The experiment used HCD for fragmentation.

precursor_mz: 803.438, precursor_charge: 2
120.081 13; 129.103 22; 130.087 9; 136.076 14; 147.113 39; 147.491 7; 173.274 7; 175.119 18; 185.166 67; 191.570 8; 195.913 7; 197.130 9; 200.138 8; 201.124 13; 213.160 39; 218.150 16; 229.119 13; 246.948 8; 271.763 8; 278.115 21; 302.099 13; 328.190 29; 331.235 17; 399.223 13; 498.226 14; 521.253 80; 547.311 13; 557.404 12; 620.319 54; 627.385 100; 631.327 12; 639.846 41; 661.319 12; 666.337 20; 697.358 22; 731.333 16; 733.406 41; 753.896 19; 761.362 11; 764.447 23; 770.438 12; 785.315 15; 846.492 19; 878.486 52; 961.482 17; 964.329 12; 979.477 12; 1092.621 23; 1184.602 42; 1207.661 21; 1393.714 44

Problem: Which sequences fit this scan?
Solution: VLDADTINHPAQLAK 99%

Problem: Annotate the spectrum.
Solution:
129.103,y1-H2O
130.087,y1-NH3
147.113,y1
185.166,a2
201.124,y2-NH3
213.160,b2
218.150,y2
229.119,int. LD
302.099,int. DAD
328.190,b3
331.235,y3
399.223,b4
627.385,y6
631.327,y12-NH3++
639.846,y12++
697.358,y13++
753.896,y14++
764.447,y7
878.486,y8
961.482,b9-H2O
979.477,b9
1092.621,y10
1393.714,y13

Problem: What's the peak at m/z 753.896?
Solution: m/z 753.896 is assigned as y14++, that is, the last 14 residues (LDADTINHPAQLAK), charge 2+.

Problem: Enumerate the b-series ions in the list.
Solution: b2, b3, b4 and b9.

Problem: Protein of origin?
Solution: Voltage-dependent L-type calcium channel subunit beta-3 (CACNB3, P54284), residues 268 to 282.